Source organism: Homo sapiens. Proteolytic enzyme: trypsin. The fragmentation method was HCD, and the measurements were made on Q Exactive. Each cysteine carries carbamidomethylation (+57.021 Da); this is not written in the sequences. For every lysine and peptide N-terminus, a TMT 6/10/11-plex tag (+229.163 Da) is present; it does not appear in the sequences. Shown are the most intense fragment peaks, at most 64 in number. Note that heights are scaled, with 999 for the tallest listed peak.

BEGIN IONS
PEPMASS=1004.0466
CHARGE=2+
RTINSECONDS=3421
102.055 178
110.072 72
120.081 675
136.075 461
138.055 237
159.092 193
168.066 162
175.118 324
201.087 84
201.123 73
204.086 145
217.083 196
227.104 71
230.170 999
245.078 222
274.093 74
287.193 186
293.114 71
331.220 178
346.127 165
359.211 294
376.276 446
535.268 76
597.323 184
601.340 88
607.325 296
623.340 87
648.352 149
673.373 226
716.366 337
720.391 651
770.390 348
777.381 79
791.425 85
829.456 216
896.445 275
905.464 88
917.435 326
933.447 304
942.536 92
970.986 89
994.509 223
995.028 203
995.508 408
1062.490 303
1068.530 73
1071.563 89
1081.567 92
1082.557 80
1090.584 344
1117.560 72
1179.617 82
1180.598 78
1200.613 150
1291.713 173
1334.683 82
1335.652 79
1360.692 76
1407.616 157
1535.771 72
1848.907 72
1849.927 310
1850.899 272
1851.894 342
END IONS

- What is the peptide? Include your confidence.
  EIEDIIEEVTVGYIR
Reliability: almost certain
Could also be: none found

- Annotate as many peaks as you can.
  102.055 (imm. E), 136.075 (imm. Y), 175.118 (y1), 230.170 (cleaved tag), 331.220 (a1), 359.211 (b1), 601.340 (b3), 716.366 (b4), 829.456 (b5), 942.536 (b6), 995.028 (parent-18^2), 1071.563 (b7), 1200.613 (b8), 1291.713 (y11), 1535.771 (y13)